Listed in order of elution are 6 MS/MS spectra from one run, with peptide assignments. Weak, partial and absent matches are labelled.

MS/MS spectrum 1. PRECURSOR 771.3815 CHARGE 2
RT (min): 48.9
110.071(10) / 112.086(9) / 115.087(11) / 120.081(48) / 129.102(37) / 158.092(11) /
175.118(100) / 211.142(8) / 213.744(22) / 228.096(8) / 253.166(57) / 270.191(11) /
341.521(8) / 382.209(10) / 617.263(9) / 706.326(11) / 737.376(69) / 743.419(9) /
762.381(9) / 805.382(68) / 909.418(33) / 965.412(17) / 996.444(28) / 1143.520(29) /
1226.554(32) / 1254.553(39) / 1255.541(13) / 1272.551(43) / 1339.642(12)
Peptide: unidentified
Neutral mass: 1540.748 Da

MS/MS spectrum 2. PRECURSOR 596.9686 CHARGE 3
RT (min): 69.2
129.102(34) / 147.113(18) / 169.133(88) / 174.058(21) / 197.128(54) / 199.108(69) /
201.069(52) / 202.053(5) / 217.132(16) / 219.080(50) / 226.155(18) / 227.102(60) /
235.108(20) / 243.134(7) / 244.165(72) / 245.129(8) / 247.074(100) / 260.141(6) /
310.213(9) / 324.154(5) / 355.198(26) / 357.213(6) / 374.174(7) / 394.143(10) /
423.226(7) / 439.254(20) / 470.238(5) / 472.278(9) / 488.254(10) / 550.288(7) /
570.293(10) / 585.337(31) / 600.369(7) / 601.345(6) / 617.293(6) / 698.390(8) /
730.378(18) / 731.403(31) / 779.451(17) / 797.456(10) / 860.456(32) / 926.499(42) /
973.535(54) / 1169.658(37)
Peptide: MEFPN[Deamidated]PVIEMKVEPK (prob. 90%)
Formula: C81H129N17O24S2
From protein: Elongation factor G (fusA, A0A1I7NCV8)
Protein positions: 406-420
Neutral mass: 1787.884 Da
Stretches of unproven order: M1-N5, P6-V7, V12-E13
Assignments: 129.10 is y1-H2O | 147.11 is y1 | 226.16 is y2-H2O | 244.17 is y2 | 310.21 is int PVI | 355.20 is y3-H2O | 357.21 is int KVE | 374.17 is int IEM | 439.25 is int PVIE | 472.28 is y4 | 488.25 is int EMKV | 570.29 is int PVIEM | 585.34 is y10++ | 600.37 is y5 | 698.39 is int PVIEMK | 731.40 is y6 | 860.46 is y7 | 973.54 is y8 | 1169.66 is y10

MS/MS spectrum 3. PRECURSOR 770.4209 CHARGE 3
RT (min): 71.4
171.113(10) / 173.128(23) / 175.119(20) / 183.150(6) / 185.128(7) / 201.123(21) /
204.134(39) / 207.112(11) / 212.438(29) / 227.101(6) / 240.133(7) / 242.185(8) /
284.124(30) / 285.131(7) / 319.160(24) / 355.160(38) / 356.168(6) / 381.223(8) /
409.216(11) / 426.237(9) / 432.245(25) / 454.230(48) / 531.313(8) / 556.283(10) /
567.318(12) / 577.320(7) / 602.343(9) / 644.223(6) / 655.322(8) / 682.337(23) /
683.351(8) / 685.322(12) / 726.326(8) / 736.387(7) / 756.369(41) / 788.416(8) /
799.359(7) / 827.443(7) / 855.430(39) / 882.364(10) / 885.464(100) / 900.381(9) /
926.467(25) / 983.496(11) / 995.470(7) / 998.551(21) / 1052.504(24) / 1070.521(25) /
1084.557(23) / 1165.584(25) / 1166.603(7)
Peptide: SLAHFEAVAGSLKLPGEAVIDGK (prob. 99%)
Formula: C104H169N27O32
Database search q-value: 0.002
From protein: Aldehyde dehydrogenase (HYPDE_32908, N0B411)
Protein positions: 3-25
Neutral mass: 2308.241 Da
Stretches of unproven order: S1-L2, A3-H4, L12-K13, G16-E17, G22-K23
Assignments: 171.11 is int AV | 173.13 is a2 | 185.13 is int LA | 201.12 is b2 | 204.13 is y2 | 242.19 is int LK | 284.12 is int PGE | 285.13 is int HF | 319.16 is y3 | 355.16 is int PGEA | 356.17 is int AHF | 381.22 is a4 | 409.22 is b4 | 432.25 is y4 | 454.23 is int PGEAV | 531.31 is y5 | 556.28 is b5 | 602.34 is y6 | 685.32 is b6 | 756.37 is b7 | 788.42 is y8 | 827.44 is a8 | 855.43 is b8 | 885.46 is y9 | 926.47 is b9 | 983.50 is b10 | 998.55 is y10 | 1052.50 is b11-H2O | 1070.52 is b11 | 1165.58 is b12-H2O

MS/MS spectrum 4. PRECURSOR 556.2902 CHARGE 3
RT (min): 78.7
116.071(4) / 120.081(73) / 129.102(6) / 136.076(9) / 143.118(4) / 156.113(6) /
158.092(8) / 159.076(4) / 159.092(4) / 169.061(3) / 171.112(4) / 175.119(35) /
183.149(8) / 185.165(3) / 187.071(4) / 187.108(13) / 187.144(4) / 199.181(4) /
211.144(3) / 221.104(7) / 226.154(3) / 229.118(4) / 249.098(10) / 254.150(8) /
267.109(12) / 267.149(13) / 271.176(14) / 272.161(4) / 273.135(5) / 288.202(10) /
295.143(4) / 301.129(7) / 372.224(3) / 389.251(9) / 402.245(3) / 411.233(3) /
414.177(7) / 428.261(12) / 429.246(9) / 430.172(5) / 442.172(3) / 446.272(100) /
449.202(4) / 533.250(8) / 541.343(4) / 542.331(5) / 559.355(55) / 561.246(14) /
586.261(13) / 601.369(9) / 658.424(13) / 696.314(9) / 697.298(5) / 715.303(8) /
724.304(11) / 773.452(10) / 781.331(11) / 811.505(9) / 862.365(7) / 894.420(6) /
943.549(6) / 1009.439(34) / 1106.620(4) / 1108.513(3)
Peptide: none found
Neutral mass: 1665.849 Da

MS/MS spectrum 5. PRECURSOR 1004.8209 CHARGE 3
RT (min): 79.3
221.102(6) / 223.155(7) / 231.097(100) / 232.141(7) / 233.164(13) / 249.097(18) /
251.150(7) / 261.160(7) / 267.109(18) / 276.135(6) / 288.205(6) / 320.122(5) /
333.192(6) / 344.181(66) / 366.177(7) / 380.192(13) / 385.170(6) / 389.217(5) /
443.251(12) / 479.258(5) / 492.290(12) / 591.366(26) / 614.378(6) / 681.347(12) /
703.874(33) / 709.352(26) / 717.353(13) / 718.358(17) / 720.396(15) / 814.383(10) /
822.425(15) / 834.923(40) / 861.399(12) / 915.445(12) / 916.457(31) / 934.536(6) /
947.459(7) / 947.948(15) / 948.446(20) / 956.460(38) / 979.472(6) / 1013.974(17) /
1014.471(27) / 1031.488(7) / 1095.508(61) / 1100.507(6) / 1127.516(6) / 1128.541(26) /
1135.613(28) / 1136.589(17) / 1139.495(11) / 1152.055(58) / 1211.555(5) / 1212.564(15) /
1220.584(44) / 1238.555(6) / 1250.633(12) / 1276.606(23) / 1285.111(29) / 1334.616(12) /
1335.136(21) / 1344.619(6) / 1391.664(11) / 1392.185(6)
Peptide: TELVEHLYDQDFDRDSNTIEVFIGR via the M+1 peak (prob. 99%)
Formula: C132H199N35O46
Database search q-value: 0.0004
Neutral mass: 3011.441 Da (M+1 peak)
Stretches of unproven order: T1-E2, Q10-D11, F12-D13, S16-N17, T18-I19, F22-I23, G24-R25
Assignments: 223.16 is int HL-CO | 231.10 is b2 | 232.14 is y2 | 233.16 is int FI-CO | 249.10 is int EH-H2O | 251.15 is int HL | 261.16 is int FI | 267.11 is int EH | 344.18 is b3 | 366.18 is int VEH | 380.19 is int EHL | 443.25 is b4 | 479.26 is int LVEH | 492.29 is y4 | 591.37 is y5 | 703.87 is y12++ | 709.35 is b6 | 720.40 is y6 | 822.43 is b7 | 834.92 is y14++ | 934.54 is y8 | 947.46 is y16-H2O++ | 947.95 is y16-NH3++ | 948.45 is y16-NH3++ iso1 | 956.46 is y16++ | 1013.97 is y17++ | 1014.47 is y17++ iso1 | 1095.51 is y18++ | 1100.51 is b9 | 1135.61 is y10 | 1152.06 is y19++ | 1211.56 is b10-NH3 | 1212.56 is b10-NH3 iso1 | 1220.58 is y20++ | 1250.63 is y11 | 1276.61 is y21-NH3++ | 1285.11 is y21++ | 1334.62 is y22++

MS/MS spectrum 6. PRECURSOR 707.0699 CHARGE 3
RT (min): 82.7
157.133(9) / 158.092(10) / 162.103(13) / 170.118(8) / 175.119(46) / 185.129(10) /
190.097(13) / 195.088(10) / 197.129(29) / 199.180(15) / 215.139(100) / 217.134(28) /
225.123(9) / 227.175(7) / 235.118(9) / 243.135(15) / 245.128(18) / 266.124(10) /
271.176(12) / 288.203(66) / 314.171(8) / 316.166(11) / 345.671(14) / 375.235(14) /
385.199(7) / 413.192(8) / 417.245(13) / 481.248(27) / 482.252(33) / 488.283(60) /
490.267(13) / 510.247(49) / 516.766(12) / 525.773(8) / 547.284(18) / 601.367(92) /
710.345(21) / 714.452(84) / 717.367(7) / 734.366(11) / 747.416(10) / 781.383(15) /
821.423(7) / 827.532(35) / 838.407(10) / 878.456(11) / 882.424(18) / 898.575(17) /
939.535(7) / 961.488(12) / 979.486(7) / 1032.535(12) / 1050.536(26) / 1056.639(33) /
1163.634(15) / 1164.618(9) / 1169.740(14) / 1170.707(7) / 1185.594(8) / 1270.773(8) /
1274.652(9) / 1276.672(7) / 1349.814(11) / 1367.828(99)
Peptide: no peptide assigned
Neutral mass: 2118.188 Da

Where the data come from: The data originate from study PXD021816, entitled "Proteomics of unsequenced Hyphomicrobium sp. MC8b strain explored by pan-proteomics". The sample was taken from Hyphomicrobium sp. MC8b. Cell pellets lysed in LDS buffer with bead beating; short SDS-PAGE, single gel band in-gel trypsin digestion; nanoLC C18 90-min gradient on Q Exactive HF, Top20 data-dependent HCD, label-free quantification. Conditions of this sample: strain: MC8b; material: cells; medium: mineral minimal medium; time: exponential phase; genome: PRJEB40967. Proteins were digested with trypsin. Which instrument? Q Exactive HF.